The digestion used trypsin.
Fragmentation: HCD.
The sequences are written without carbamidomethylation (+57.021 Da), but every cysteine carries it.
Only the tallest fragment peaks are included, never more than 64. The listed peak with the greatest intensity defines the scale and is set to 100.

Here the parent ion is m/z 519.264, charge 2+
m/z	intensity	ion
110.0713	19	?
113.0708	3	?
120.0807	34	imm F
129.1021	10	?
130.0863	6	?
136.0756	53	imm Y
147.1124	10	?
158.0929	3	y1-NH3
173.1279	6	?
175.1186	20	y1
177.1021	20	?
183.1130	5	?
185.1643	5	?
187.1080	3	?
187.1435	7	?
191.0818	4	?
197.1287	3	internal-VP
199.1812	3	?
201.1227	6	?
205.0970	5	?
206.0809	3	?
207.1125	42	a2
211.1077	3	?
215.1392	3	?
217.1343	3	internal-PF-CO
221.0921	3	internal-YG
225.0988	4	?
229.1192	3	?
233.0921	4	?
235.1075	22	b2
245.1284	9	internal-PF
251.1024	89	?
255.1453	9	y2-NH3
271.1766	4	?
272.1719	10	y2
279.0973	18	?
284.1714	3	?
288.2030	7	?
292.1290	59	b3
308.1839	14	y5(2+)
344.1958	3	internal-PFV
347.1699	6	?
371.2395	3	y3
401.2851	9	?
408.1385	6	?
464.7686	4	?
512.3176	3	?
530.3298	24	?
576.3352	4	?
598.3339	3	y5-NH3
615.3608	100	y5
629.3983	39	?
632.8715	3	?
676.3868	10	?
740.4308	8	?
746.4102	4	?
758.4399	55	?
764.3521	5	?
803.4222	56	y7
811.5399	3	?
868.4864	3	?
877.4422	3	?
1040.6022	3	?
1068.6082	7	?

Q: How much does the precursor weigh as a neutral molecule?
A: It is 1036.513 Da, since (m/z − 1.00728) × 2 gives that value.

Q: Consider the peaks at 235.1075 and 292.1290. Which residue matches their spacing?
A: Peak-to-peak difference 57.0215; matches glycine (G), residue mass 57.0215.

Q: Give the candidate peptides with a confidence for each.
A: {"AYGMPFVPR": 0.99}